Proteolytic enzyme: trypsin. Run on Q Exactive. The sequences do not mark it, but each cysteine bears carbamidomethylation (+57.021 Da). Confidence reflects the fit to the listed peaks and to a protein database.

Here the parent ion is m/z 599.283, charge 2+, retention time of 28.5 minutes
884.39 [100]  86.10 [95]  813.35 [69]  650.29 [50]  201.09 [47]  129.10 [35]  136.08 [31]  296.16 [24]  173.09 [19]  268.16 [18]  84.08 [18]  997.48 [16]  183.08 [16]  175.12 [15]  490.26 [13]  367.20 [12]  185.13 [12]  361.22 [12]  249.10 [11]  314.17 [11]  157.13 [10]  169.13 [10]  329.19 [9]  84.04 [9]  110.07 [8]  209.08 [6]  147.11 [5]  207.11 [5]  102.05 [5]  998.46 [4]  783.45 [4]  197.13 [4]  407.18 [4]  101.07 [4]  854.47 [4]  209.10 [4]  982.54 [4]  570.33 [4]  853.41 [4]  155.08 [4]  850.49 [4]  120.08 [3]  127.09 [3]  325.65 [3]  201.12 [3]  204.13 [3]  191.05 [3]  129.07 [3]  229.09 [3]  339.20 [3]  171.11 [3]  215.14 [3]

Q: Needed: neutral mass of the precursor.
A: With 1.00728 as the proton mass, (m/z − 1.00728) × 2 = 1196.551 Da.

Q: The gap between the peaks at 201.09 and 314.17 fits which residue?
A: The residue mass of leucine or isoleucine (L/I) is 113.08, which matches the gap of 113.08.

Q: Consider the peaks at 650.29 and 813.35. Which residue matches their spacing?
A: A residue mass of 163.06, that of tyrosine (Y), matches the observed gap of 163.06.

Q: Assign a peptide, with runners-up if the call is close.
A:
1. EAIAYCESVR	confident

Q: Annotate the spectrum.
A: {"imm E-H2O": 84.04, "imm L/I": 86.10, "a(1)": 102.05, "imm Y": 136.08, "internal AI-CO": 157.13, "a(2)": 173.09, "y(1)": 175.12, "b(2)-H2O": 183.08, "internal AI": 185.13, "b(2)": 201.09, "b(3)-H2O": 296.16, "b(3)": 314.17, "y(5)++": 325.65, "y(3)": 361.22, "b(4)-H2O": 367.20, "y(6)++": 407.18, "y(4)": 490.26, "y(5)": 650.29, "y(6)": 813.35, "y(7)": 884.39, "y(8)": 997.48}
Probably mixed in: TNGAANVQLPGR/2 at m/z 599.32, with y(3) 329.19, y(5) 570.33, y(7) 783.45, y(10) 982.54